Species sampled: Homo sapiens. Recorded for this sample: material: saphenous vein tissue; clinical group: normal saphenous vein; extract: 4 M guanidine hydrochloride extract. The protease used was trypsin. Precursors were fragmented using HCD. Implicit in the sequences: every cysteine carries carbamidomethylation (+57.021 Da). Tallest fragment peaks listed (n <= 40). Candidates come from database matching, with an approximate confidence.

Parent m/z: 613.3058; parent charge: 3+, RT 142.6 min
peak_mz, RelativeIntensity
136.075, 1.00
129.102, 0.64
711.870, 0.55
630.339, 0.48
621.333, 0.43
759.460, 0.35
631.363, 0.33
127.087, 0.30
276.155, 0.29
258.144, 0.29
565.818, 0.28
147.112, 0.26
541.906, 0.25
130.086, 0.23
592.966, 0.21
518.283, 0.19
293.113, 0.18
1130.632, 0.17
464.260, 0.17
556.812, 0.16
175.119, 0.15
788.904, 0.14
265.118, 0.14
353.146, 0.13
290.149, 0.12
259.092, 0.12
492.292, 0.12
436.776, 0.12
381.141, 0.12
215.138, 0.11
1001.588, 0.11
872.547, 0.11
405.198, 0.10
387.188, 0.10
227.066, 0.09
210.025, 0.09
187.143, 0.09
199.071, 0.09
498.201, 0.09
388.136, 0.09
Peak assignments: 129.102 -> y1-H2O | 130.086 -> y1-NH3 | 136.075 -> imm(Y) | 147.112 -> y1 | 258.144 -> y2-H2O | 259.092 -> internal-EE | 265.118 -> internal-YE-CO | 276.155 -> y2 | 293.113 -> internal-YE | 387.188 -> y3-H2O | 388.136 -> internal-EEE | 405.198 -> y3 | 436.776 -> y7²⁺ | 492.292 -> y8-H2O²⁺ | 518.283 -> y4 | 556.812 -> y9-H2O²⁺ | 565.818 -> y9²⁺ | 621.333 -> y10-H2O²⁺ | 630.339 -> y10²⁺ | 631.363 -> y5 | 711.870 -> y11²⁺ | 759.460 -> y6 | 872.547 -> y7 | 1001.588 -> y8 | 1130.632 -> y9
Proposed sequence: (carb)-EDKYEEEIKLLEEK - very strong, 98%
PTMs: carbamylation on the N-terminus | Calculated monoisotopic mass: 1836.8993 Da | Share of listed intensity explained: 76% | Backbone bonds with an ion: 11 of 13 | Source protein: Tropomyosin beta chain (TPM2, P07951) | Protein positions: 218-231